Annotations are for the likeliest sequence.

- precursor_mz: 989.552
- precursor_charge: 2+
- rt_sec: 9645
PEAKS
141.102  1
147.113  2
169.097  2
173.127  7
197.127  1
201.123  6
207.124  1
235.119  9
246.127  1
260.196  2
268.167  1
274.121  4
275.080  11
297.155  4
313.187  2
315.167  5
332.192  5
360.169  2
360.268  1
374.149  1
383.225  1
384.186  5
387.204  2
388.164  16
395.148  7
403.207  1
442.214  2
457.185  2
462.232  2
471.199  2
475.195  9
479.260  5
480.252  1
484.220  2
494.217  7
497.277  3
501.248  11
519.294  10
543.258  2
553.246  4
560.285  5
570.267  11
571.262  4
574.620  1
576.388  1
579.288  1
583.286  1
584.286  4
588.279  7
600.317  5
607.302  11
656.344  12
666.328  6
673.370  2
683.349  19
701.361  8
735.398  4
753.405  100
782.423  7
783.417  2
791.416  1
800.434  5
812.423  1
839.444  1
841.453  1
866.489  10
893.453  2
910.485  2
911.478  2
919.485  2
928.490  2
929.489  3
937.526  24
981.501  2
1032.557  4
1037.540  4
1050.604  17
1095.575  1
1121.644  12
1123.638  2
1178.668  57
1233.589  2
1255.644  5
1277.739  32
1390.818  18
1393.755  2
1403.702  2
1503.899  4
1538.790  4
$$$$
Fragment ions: 147.11 y1; 173.13 a2; 201.12 b2; 207.12 internal PH-28; 235.12 internal PH; 246.13 internal C[+57.0215]L-28; 260.20 y2; 274.12 internal C[+57.0215]L; 275.08 internal NC[+57.0215]; 297.16 b3-18; 313.19 internal GAIA; 315.17 b3; 374.15 internal VNC[+57.0215]; 387.20 internal C[+57.0215]LL; 388.16 internal NC[+57.0215]L; 395.15 internal PHC[+57.0215]; 457.19 b4-18; 475.20 b4; 494.22 internal PHC[+57.0215]V; 501.25 internal NC[+57.0215]LL; 519.29 y4; 560.29 a5; 570.27 b5-18; 588.28 b5; 607.30 internal PHC[+57.0215]VL; 673.37 a6; 683.35 b6-18; 701.36 b6; 753.41 y6; 782.42 b7-18; 800.43 b7; 839.44 b8-18; 866.49 y7; 910.49 b9-18; 928.49 b9; 937.53 y8; 1050.60 y9; 1095.58 b11-17; 1121.64 y10; 1178.67 y11; 1277.74 y12; 1390.82 y13; 1503.90 y14
Sequence: TVNC[+57.0215]LLVGAIAIPHC[+57.0215]VLK, confident, 99%
Formula: C88H152N24O23S2 | Explained intensity: 79% | Cleavages seen: 14 of 17 | Species: Homo sapiens | Observed mass: 1977.089 Da

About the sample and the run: Sample source (organism): Homo sapiens. Sample conditions: strain: K562; treatment: none (nuclear proteome); extract: nuclear extract, FASP digest; method: label-free, SAX fractionation; fraction: SAX pH 4. The digestion used trypsin. Fragmentation by HCD.